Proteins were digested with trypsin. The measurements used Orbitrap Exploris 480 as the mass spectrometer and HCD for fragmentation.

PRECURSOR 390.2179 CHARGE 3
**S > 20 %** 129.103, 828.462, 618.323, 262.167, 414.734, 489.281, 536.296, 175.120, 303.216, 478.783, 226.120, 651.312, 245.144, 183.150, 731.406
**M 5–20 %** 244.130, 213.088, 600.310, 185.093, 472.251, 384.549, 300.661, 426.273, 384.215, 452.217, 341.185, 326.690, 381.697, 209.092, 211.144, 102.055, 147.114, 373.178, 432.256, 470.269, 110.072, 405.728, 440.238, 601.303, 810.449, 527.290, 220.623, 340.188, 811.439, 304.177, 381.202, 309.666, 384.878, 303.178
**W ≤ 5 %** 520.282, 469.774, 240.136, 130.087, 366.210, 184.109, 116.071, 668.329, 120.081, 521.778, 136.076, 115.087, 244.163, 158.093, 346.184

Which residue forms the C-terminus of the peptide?
Residue: arginine (R).

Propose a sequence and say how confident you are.
PDKPIEGEKR (confidence 0.99)

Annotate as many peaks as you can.
102.055 E immonium | 158.093 y_1-NH3 | 175.120 y_1 | 183.150 internal-PI-CO | 185.093 a_2 | 211.144 internal-PI | 213.088 b_2 | 244.130 internal-DK | 245.144 y_4^2+ | 300.661 y_5-H2O^2+ | 303.216 y_2 | 309.666 y_5^2+ | 340.188 internal-PIE | 341.185 b_3 | 366.210 y_6^2+ | 384.215 parent-H2O^3+ | 384.549 parent-H2O^3+ 13C | 405.728 y_7-H2O^2+ | 414.734 y_7^2+ | 432.256 y_3 | 469.774 y_8-H2O^2+ | 470.269 y_8-NH3^2+ | 472.251 y_4-NH3 | 478.783 y_8^2+ | 489.281 y_4 | 527.290 y_9-H2O^2+ | 536.296 y_9^2+ | 600.310 y_5-H2O | 601.303 y_5-NH3 | 618.323 y_5 | 731.406 y_6 | 810.449 y_7-H2O | 811.439 y_7-NH3 | 828.462 y_7

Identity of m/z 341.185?
m/z 341.185 is due to b_3, that is, the first 3 residues (PDK), charge 1+.

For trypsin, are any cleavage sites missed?
missed=1; after K9.

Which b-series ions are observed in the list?
b2 and b3.